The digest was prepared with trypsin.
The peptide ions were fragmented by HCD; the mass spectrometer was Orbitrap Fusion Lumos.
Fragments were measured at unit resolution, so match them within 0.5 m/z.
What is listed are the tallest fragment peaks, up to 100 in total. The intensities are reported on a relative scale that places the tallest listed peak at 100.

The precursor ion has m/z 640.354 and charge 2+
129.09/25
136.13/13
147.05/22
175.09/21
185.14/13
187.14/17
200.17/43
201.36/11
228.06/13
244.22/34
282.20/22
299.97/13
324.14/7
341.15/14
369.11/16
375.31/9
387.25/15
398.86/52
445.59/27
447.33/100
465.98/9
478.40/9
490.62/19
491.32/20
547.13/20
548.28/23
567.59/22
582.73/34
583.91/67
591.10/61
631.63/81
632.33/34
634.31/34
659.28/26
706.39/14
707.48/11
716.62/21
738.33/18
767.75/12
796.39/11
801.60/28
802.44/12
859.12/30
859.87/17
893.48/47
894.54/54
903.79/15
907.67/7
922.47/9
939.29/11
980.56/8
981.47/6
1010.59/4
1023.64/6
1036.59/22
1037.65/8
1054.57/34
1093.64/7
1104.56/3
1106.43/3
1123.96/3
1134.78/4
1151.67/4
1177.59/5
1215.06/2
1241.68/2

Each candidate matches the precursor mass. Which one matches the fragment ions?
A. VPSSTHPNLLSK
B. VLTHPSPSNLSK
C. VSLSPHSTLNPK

C (VSLSPHSTLNPK).

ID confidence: 99%
Annotated peaks:
| m/z | ion |
|---|---|
| 447.33 | y8++ |
| 631.63 | precursor-H2O++ |
| 591.10 | y11++ |
| 398.86 | y7++ |
| 893.48 | y8 |
| 244.22 | y2 |
| 632.33 | precursor-NH3++ |
| 659.28 | y6 |
| 129.09 | y1-H2O |
| 567.59 | b11++ |
| 282.20 | b3-H2O |
| 1036.59 | b10 |
| 147.05 | y1 |
| 187.14 | b2 |
| 369.11 | b4-H2O |
| 387.25 | b4 |
| 341.15 | y3-NH3 |
| 299.97 | b3 |
| 796.39 | y7 |
| 922.47 | b9 |
| 980.56 | y9 |
| 1037.65 | b10 M+1 |
| 1093.64 | y10 |
| 981.47 | y9 M+1 |